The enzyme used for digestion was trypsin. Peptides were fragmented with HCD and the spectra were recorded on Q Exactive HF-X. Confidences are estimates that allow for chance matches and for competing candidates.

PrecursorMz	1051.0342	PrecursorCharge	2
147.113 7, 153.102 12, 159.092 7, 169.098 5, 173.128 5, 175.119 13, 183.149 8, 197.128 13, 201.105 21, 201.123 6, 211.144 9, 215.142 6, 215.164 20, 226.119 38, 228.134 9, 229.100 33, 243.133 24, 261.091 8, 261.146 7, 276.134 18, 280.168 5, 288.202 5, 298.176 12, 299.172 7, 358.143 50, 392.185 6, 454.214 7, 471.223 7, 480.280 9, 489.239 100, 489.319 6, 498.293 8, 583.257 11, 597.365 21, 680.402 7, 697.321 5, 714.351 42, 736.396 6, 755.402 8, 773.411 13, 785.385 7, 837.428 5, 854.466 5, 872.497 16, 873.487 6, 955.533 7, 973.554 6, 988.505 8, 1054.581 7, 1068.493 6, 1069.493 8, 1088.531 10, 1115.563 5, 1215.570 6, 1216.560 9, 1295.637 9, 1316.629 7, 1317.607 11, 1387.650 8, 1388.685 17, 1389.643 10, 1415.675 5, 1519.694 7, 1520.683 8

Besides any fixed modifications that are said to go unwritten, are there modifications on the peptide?
No, there is none to report.

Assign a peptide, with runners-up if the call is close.
#1 FQPLSSLVTVEDAPQPMEI	firm

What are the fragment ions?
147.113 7 [?], 153.102 12 [?], 159.092 7 [?], 169.098 5 [?], 173.128 5 [?], 175.119 13 [?], 183.149 8 [?], 197.128 13 [?], 201.105 21 [?], 201.123 6 [?], 211.144 9 [?], 215.142 6 [?], 215.164 20 [?], 226.119 38 [?], 228.134 9 [?], 229.100 33 [?], 243.133 24 [y(2)-H2O], 261.091 8 [?], 261.146 7 [y(2)], 276.134 18 [b(2)], 280.168 5 [int. PLS-H2O], 288.202 5 [?], 298.176 12 [int. PLS], 299.172 7 [?], 358.143 50 [int. PME], 392.185 6 [y(3)], 454.214 7 [int. PQPM], 471.223 7 [y(4)-H2O], 480.280 9 [?], 489.239 100 [y(4)], 489.319 6 [?], 498.293 8 [int. PLSSL], 583.257 11 [int. PQPME], 597.365 21 [int. PLSSLV], 680.402 7 [?], 697.321 5 [y(6)-NH3], 714.351 42 [y(6)], 736.396 6 [?], 755.402 8 [b(7)-H2O], 773.411 13 [b(7)], 785.385 7 [y(7)], 837.428 5 [?], 854.466 5 [b(8)-H2O], 872.497 16 [b(8)], 873.487 6 [?], 955.533 7 [b(9)-H2O], 973.554 6 [b(9)], 988.505 8 [?], 1054.581 7 [b(10)-H2O], 1068.493 6 [?], 1069.493 8 [?], 1088.531 10 [?], 1115.563 5 [?], 1215.570 6 [?], 1216.560 9 [?], 1295.637 9 [?], 1316.629 7 [?], 1317.607 11 [?], 1387.650 8 [?], 1388.685 17 [?], 1389.643 10 [?], 1415.675 5 [?], 1519.694 7 [?], 1520.683 8 [?]

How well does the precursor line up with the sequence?
The calculated value is m/z 1051.0297, and the resulting error is +4.3 ppm.

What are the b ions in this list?
b2, b7, b8 and b9.

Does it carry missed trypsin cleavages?
There are none.

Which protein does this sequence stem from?
proteasome endopeptidase complex (Esi_0232_0007, D7FSE0), residues 289 to 307.